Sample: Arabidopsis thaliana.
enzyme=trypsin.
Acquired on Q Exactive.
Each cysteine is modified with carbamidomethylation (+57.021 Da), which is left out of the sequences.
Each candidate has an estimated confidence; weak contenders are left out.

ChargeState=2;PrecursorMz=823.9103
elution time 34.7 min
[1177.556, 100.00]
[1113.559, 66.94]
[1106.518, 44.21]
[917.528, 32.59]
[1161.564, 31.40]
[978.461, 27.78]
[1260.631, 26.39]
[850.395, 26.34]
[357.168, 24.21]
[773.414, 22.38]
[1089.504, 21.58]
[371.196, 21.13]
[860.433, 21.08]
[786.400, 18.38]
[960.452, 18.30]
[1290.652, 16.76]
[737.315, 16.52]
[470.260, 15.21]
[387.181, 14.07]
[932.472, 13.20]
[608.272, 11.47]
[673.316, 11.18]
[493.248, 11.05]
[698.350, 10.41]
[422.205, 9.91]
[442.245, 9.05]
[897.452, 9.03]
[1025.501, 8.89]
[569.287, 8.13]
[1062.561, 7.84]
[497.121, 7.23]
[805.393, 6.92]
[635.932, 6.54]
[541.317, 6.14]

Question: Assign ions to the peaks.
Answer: 1177.556 is y10, 1113.559 is y10-CH4SO, 1106.518 is y9, 978.461 is y8, 850.395 is y7, 1089.504 is y9-NH3, 371.196 is int QLE, 786.400 is y7-CH4SO, 960.452 is y8-H2O, 1290.652 is y11, 737.315 is y6, 470.260 is b5, 608.272 is y5, 673.316 is y6-CH4SO, 493.248 is y4, 422.205 is y3

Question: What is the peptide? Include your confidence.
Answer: VADALAQQLEDAM(ox)QK [confident]

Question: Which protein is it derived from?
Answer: Probable transmembrane GTPase FZO-like, chloroplastic (FZL, Q1KPV0), residues 834 to 848 (shared; other genes: 2).

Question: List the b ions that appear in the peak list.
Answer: b5.

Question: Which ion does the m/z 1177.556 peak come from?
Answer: mz=1177.556; ion=y10; description=the last 10 residues (AQQLEDAMQK), charge 1+